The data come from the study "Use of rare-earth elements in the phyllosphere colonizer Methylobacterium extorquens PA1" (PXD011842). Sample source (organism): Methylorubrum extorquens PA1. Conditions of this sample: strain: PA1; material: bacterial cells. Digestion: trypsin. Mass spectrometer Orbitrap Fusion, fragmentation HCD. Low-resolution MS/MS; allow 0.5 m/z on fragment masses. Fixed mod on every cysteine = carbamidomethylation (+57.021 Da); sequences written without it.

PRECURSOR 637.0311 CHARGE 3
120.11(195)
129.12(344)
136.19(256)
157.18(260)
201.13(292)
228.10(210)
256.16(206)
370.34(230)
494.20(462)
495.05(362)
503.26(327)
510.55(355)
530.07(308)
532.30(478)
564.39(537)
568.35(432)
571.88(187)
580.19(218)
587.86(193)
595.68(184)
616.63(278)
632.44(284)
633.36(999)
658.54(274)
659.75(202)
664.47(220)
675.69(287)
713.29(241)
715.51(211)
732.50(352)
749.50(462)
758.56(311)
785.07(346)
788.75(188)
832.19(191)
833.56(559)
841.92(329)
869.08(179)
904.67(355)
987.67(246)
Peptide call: (+43.01)-KPVPVPSGVTATVTGQTVK (speculative, 25%); K(+43.01)PVPVPSGVTATVTGQTVK (speculative, 25%)
Positional isomers that this scan does not fully resolve.
Neutral mass: 1908.071 Da
Identified fragments, assuming the first: y6 633.36 | y8 833.56 | b5 564.39 | y5 532.30 | y9 or b9 904.67 | y7 732.50 | y1-H2O 129.12 | y10++ or b10++ 503.26 | b11-H2O++ 530.07 | b10-H2O or y10-H2O 987.67 | y14-H2O++ 664.47 | y7-NH3 715.51 | y2-H2O 228.10